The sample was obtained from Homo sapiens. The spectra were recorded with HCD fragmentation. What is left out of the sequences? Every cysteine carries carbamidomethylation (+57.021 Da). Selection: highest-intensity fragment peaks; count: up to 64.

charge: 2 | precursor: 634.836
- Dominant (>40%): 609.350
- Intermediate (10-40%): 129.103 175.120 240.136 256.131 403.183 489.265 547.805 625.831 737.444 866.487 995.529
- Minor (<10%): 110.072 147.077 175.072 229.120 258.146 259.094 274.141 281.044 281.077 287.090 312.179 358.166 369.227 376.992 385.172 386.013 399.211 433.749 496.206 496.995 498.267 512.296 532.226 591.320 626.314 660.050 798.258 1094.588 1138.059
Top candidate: SSVEEKPLSHR - 99%
Elemental formula: C53H89N17O19
Matched intensity: 90%
Bond coverage: 10 of 10
Protein match: Serine/threonine-protein phosphatase 2A regulatory subunit B'' subunit alpha (PPP2R3A, Q06190)
Residues: 180-190
Observed mass: 1267.657 Da
Peaks accounted for: 110.07: immonium H, 147.08: a2, 175.07: b2, 175.12: y1, 229.12: internal VE, 240.14: internal EK-H2O, 256.13: b3-H2O, 258.15: internal EK, 259.09: internal EE, 274.14: b3, 312.18: y2, 369.23: y6(2+), 385.17: b4-H2O, 399.21: y3, 403.18: b4, 433.75: y7(2+), 489.27: y8-H2O(2+), 498.27: y8(2+), 512.30: y4, 532.23: b5, 547.81: y9(2+), 591.32: y10(2+), 609.35: y5, 625.83: precursor-H2O(2+), 737.44: y6, 866.49: y7, 995.53: y8, 1094.59: y9